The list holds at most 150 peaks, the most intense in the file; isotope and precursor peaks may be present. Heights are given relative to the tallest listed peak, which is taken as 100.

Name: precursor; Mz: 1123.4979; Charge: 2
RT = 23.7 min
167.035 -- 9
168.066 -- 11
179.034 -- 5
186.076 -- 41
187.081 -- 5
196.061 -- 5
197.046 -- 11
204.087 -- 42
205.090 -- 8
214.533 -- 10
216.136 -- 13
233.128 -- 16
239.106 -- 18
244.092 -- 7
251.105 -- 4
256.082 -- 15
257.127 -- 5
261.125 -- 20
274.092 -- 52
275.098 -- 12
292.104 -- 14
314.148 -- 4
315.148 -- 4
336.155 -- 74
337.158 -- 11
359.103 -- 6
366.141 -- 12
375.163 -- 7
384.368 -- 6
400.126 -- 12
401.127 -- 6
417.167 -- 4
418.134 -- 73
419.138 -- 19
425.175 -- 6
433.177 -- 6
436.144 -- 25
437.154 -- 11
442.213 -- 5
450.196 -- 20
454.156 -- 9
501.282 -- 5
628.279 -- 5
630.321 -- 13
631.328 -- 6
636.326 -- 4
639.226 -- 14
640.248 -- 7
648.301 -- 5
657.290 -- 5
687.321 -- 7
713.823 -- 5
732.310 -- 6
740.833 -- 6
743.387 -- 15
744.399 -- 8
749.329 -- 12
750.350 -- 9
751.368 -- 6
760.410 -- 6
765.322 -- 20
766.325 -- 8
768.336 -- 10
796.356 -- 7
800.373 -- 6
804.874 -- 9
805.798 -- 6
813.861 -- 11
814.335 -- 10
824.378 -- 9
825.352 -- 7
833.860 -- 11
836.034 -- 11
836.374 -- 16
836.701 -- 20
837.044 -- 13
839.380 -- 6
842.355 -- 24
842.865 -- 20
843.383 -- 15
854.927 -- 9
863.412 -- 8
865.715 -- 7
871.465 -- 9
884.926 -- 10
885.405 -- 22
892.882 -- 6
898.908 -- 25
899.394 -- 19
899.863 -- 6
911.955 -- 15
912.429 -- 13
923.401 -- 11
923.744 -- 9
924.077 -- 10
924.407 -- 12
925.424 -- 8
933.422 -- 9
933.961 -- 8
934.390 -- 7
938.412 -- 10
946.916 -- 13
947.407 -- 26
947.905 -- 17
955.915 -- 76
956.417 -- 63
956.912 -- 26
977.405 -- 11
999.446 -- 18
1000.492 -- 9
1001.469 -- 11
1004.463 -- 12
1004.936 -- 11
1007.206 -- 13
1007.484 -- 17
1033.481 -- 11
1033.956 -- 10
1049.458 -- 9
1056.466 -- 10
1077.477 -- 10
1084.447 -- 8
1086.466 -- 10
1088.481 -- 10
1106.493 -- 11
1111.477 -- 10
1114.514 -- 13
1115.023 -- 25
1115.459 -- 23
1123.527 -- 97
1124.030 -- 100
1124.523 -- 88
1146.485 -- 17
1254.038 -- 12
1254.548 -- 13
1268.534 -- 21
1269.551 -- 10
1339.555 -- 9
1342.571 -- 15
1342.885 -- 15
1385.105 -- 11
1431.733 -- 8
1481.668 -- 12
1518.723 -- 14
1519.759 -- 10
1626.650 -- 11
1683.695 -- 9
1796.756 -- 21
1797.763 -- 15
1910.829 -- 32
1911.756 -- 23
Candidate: TGSGGPGNHPHGPDASAEGLNPYG - good, 90%
Mods: none | Formula: C94H136N30O35 | Precursor mass error: +1.3 ppm | Intensity explained: 27% | Cleavages seen: 12 of 23 | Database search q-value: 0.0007 | Organism: Homo sapiens | Neutral mass: 2244.981 Da | Stretches of unproven order: T1-N8, P10-H11, P13-D14, S16-A17, Y23-G24
Peak identities: {"955.915": "b21++", "336.155": "y3+", "956.417": "b21++ iso1", "1910.829": "b21+", "947.407": "b21-NH3++", "956.912": "b21++ iso2", "898.908": "b20++", "842.355": "b19++", "1268.534": "b14+", "450.196": "y4+", "765.322": "b9+", "239.106": "y2+", "999.446": "b11+", "947.905": "b21-NH3++ iso1", "946.916": "b21-H2O++", "749.329": "b17++", "1481.668": "y15+", "1004.463": "b22++", "813.861": "b18++", "337.158": "y3+ iso1", "833.860": "b19-NH3++", "1077.477": "b23-NH3++", "1056.466": "b12+", "1339.555": "b15+", "1683.695": "b19+", "766.325": "b9+ iso1", "375.163": "int(NPY)", "732.310": "y7-NH3+", "433.177": "y4-NH3+", "628.279": "b8+"}

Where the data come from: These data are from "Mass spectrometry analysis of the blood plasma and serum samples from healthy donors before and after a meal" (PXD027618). Source species: Homo sapiens. Recorded for this sample: material: blood serum; clinical group: healthy; extract: endogenous peptides (below 10 kDa ultrafiltrate, C18 desalted). There was no protease digestion in this experiment. What were the spectra measured on? Q Exactive HF.